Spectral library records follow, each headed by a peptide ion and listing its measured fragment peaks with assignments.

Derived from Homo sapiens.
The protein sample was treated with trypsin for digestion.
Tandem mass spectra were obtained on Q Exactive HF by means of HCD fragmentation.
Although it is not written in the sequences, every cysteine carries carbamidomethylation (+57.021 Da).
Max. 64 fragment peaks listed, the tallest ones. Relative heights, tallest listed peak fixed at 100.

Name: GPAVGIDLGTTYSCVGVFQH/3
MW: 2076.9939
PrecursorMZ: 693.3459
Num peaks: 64
143.119 29
147.113 31
155.082 31 b2
156.078 73 y1
159.092 27
171.114 18
173.129 15
175.120 40
199.181 17
201.122 18
215.142 16
219.174 22
226.120 46 b3
228.136 18 internal-AVG
230.129 15
231.112 19
242.152 19
267.111 23 y2-NH3
276.137 28
286.145 21
288.205 16
297.196 33
325.188 18 b4
431.204 45 y3
432.217 24
472.227 15
482.769 16
495.291 22 b6
503.247 18
505.269 15
530.272 18 y4
531.291 16
549.308 44
555.338 25
572.841 15
587.297 100 y5
610.310 21 b7
676.359 19
684.332 38
684.842 25
686.368 41 y6
709.342 26
710.357 23
718.345 17
723.404 20 b8
780.420 17 b9
814.431 15
831.427 20
846.407 34 y7
847.422 22
853.486 17
863.456 16 b10-H2O
881.441 17
895.435 21
896.432 26
933.442 46 y8
939.468 20
946.496 22
964.499 37 b11-H2O
982.516 22 b11
1010.465 28
1011.454 34
1096.527 17
1109.524 27
Probability correct: 0.99